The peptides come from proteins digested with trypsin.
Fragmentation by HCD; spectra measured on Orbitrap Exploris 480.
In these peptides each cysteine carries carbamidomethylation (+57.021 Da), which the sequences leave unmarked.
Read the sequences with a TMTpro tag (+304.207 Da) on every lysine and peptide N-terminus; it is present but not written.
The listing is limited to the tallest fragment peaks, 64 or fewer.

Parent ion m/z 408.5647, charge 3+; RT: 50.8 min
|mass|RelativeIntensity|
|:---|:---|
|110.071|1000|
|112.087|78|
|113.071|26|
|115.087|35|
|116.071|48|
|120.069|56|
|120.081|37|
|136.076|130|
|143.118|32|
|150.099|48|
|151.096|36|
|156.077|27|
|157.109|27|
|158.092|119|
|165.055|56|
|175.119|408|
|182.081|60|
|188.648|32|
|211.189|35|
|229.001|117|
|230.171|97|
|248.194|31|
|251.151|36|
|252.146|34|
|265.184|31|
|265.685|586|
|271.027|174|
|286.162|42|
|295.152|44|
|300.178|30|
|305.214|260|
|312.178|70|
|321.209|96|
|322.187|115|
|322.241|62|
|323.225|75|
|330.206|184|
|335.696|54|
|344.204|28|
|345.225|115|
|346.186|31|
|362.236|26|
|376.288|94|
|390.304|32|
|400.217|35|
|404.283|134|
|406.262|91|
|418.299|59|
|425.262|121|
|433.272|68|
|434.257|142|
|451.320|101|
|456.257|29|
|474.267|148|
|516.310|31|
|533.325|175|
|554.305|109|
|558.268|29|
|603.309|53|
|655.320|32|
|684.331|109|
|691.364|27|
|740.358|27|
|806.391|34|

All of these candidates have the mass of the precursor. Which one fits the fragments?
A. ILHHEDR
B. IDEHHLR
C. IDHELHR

C fits best.

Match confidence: 99%
Peak labels: 110.071 H immonium, 112.087 R-NH3 immonium, 157.109 y1-H2O, 158.092 y1-NH3, 175.119 y1, 295.152 y2-NH3, 305.214 tag ion, 312.178 y2, 335.696 b3 2+, 346.186 y5 2+, 390.304 a1, 400.217 b4 2+, 418.299 b1, 425.262 y3, 533.325 b2, 554.305 y4, 691.364 y5, 806.391 y6